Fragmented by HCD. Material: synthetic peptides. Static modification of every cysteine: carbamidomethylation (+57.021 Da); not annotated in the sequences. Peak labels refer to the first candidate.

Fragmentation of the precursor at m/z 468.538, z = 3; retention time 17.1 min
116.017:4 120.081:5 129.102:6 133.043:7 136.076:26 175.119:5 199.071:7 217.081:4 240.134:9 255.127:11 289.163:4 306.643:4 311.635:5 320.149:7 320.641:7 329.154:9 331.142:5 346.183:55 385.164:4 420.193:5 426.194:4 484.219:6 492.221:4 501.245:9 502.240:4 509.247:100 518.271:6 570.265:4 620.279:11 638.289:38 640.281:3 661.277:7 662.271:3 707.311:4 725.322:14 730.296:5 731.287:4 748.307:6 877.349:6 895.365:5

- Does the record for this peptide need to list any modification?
  Negative.

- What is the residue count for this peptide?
  The peptide has 11 residues.

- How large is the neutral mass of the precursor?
  The m/z less the proton mass (1.00728), all multiplied by 3, is 1402.592 Da.

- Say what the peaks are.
  175.119	y1
289.163	y2
346.183	y3
509.247	y4
255.127	y4^2
638.289	y5
725.322	y6
895.365	b7
329.154	y3-NH3
492.221	y4-NH3
620.279	y5-H2O
707.311	y6-H2O
240.134	b2-H2O
501.245	b4-H2O
661.277	b5-H2O
331.142	b5-H2O^2
748.307	b6-H2O
877.349	b7-H2O
199.071	int. SE-H2O
217.081	int. SE
120.081	imm(F)
133.043	imm(C(cam))
136.076	imm(Y)

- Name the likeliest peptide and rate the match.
  * EKFNCSEYGNR	99%